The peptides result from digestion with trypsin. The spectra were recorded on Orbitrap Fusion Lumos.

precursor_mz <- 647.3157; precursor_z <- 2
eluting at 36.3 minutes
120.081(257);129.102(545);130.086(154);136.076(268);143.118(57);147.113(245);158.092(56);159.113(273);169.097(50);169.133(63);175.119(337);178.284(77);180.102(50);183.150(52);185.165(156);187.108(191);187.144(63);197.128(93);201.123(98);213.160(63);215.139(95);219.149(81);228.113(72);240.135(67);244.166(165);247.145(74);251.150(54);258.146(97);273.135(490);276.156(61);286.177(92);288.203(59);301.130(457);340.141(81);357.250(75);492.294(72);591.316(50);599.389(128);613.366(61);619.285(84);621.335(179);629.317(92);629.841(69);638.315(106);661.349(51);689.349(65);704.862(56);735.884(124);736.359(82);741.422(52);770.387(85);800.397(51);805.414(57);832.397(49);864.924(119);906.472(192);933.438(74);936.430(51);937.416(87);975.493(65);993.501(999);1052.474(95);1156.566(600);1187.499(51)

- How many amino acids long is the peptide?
  Peptide length = 11 residues.

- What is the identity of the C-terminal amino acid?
  Arginine, written R.

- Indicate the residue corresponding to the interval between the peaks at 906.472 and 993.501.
  Subtraction gives 87.029, which matches the residue mass of serine (S) (87.032).

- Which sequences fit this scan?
  HYSGLDEAVFR
Confidence: 0.99
Also possible: none

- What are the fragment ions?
  175.119: y1; 492.294: y4; 621.335: y5; 736.359: y6; 906.472: y8; 993.501: y9; 1156.566: y10; 301.130: b2; 158.092: y1-NH3; 975.493: y9-H2O; 273.135: a2; 638.315: precursor-H2O++; 219.149: internal VF-CO; 240.135: internal SGL-H2O; 247.145: internal VF; 258.146: internal SGL; 120.081: imm. F; 136.076: imm. Y

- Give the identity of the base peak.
  The peak at m/z 993.501 is assigned to y9, which represents the last 9 residues (SGLDEAVFR), charge 1+.

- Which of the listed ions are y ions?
  y1, y4, y5, y6, y8, y9 and y10.

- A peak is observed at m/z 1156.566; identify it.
  m/z 1156.566 = y10; the last 10 residues (YSGLDEAVFR), charge 1+.